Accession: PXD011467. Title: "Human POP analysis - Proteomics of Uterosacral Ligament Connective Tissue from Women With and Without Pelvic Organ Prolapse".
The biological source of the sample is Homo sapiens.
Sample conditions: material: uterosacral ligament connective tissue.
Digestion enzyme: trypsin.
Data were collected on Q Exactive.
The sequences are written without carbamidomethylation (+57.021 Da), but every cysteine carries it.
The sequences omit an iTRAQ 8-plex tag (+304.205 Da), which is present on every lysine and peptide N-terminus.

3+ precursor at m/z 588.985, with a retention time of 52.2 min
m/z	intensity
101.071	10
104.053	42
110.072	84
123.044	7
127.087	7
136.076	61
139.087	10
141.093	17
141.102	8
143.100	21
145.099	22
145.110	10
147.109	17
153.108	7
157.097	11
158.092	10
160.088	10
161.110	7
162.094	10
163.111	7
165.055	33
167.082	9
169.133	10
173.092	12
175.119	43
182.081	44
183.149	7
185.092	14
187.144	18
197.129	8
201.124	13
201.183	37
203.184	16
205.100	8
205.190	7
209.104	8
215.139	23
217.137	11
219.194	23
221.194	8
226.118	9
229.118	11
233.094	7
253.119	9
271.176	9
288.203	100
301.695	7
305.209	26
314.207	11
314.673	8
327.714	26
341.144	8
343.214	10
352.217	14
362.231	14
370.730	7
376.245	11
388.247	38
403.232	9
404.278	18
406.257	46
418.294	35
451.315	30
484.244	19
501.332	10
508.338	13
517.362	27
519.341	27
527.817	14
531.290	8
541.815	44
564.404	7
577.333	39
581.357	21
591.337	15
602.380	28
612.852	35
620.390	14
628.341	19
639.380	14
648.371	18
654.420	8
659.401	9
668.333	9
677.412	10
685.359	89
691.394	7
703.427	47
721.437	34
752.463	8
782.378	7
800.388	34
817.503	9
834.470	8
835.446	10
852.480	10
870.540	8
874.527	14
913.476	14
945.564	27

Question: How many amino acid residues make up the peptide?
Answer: The peptide has 13 residues.

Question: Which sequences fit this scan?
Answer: TITTMIDGPQDLR (secure, 99%)

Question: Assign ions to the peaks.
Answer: Q immonium (101.071) | M immonium (104.053) | y1-NH3 (158.092) | y1 (175.119) | y2-NH3 (271.176) | y2 (288.203) | y5++ (314.673) | internal PQD (341.144) | y3 (403.232) | b1 (406.257) | b2-H2O (501.332) | b2 (519.341) | y4 (531.290) | b3-H2O (602.380) | b3 (620.390) | y5 (628.341) | y6-NH3 (668.333) | y6 (685.359) | b4-H2O (703.427) | b4 (721.437) | y7-H2O (782.378) | y7 (800.388) | b5-H2O (834.470) | b5 (852.480) | y8 (913.476)